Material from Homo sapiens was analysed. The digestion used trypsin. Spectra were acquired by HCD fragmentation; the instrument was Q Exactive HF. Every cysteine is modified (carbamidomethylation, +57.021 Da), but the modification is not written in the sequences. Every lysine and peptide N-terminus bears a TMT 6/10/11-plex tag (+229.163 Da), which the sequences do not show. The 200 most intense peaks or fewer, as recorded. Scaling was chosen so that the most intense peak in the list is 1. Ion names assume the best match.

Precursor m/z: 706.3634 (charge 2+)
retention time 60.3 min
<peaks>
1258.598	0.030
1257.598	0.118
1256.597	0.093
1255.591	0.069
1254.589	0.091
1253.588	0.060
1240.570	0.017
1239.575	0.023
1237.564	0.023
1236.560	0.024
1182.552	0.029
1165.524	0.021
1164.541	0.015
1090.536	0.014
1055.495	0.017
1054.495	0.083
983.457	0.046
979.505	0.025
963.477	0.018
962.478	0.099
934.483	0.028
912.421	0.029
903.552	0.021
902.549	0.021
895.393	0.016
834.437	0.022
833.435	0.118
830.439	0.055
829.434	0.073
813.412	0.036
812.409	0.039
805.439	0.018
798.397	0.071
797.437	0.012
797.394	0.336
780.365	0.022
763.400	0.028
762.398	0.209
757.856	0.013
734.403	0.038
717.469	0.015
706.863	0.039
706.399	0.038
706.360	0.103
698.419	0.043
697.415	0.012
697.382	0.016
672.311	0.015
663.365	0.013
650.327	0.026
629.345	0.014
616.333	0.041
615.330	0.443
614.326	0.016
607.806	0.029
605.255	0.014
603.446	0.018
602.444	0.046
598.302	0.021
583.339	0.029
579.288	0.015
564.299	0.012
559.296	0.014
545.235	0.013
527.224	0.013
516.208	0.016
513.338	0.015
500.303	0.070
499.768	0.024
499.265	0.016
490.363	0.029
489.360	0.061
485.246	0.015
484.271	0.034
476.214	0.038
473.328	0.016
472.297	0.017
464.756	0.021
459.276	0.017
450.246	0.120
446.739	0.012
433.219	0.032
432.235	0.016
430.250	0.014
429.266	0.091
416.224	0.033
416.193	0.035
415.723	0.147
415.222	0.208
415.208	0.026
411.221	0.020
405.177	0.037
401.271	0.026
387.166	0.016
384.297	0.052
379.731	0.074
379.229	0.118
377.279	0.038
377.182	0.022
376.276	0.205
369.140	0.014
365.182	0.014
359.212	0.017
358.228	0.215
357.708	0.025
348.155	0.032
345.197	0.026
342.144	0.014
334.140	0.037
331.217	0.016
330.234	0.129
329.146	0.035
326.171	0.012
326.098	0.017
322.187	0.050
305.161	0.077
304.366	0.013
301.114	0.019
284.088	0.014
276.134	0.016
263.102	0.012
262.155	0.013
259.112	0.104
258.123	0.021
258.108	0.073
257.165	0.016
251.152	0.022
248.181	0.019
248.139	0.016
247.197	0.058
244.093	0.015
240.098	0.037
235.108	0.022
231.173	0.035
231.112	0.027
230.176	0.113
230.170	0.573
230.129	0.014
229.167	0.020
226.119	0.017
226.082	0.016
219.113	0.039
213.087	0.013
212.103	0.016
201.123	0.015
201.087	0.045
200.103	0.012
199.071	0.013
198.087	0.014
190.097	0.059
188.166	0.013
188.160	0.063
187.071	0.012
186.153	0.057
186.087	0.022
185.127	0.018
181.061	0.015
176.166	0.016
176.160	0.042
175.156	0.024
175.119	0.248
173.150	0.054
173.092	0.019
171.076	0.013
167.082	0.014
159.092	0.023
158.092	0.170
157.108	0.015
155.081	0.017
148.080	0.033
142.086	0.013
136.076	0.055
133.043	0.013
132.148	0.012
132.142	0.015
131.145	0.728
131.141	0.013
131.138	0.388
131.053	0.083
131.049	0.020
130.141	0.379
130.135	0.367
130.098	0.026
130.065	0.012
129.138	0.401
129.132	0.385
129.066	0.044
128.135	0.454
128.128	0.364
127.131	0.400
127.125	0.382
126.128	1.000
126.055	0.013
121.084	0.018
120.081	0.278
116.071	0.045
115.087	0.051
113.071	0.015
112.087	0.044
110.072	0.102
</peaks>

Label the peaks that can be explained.
112.087: Imm-R-NH3, 120.081: Imm-F, 121.084: Imm-F 13C, 126.128: reporter, 127.125: reporter, 127.131: reporter, 128.128: reporter, 128.135: reporter, 129.132: reporter, 129.138: reporter, 130.135: reporter, 130.141: reporter, 131.138: reporter, 131.141: reporter, 131.145: reporter, 132.142: reporter 13C, 132.148: reporter 13C, 157.108: y1-H2O+, 158.092: y1-NH3+, 173.092: internal-AE-CO, 175.119: y1+, 187.071: internal-AD, 201.087: internal-AE, 219.113: internal-FA, 230.170: whole tag, 231.173: whole tag 13C, 235.108: internal-DF-CO, 240.098: internal-EQ-H2O, 248.139: internal-QF-CO, 258.108: internal-EQ, 263.102: internal-DF, 276.134: internal-QF, 305.161: y2-NH3+, 322.187: y2+, 329.146: internal-AEQ, 330.234: a1+, 334.140: internal-ADF, 348.155: internal-FAE, 358.228: b1+, 387.166: internal-EQF-H2O, 401.271: a2+, 405.177: internal-EQF, 429.266: b2+, 432.235: y3-H2O+, 433.219: y3-NH3+, 450.246: y3+, 476.214: internal-FAEQ, 500.303: b3+, 579.288: y4+, 598.302: b4-NH3+, 615.330: b4+, 616.333: b4+ 13C, 650.327: y5+, 706.360: prec++, 706.863: prec++ 13C, 734.403: a5+, 762.398: b5+, 763.400: b5+ 13C, 780.365: y6-NH3+, 797.394: y6+, 798.397: y6+ 13C, 805.439: a6+, 833.435: b6+, 834.437: b6+ 13C, 895.393: y7-NH3+, 912.421: y7+, 934.483: a7+, 962.478: b7+, 963.477: b7+ 13C, 983.457: y8+, 1054.495: y9+, 1055.495: y9+ 13C, 1090.536: b8+

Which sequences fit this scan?
1. QAADFAEQFR | high, 99%

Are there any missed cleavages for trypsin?
The peptide contains none.